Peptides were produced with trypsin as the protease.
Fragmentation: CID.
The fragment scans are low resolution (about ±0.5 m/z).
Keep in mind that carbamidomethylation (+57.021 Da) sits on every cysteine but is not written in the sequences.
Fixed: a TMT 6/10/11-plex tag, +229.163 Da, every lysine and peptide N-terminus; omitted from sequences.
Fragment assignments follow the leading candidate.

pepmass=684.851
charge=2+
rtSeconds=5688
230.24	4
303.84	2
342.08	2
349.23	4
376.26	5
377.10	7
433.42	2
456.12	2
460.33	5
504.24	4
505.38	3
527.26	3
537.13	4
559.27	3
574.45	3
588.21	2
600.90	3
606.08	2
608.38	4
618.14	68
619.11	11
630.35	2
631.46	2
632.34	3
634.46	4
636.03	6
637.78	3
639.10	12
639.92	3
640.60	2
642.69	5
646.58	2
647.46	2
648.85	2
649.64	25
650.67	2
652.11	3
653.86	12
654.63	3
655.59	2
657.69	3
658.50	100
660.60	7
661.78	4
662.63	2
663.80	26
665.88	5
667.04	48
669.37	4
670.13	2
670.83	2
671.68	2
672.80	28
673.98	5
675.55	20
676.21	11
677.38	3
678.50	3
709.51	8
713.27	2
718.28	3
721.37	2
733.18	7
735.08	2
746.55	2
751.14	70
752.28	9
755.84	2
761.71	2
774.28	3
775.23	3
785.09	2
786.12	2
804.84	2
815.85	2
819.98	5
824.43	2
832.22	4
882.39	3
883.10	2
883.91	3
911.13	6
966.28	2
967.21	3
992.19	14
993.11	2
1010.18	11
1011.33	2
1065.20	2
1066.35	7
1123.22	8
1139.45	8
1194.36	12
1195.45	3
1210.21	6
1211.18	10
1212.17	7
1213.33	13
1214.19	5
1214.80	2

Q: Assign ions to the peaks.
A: 618.14 y5; 832.22 y7; 992.19 y8; 377.10 b1; 537.13 b2; 751.14 b4; 911.13 b5; 1010.18 b6; 1194.36 b8; 675.55 parent-18^2; 619.11 y5 M+1; 752.28 b4 M+1; 993.11 y8 M+1; 1011.33 b6 M+1; 1195.45 b8 M+1

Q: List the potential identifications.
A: FCVDCVLAR (99%)

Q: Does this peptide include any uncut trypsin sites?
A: Missed cleavages: none.

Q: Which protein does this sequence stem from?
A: Semaphorin-4C (Sema4c, Q64151), residues 505 to 513.

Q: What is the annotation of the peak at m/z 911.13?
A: The signal at m/z 911.13 is annotated b5: the first 5 residues (FCVDC), charge 1+.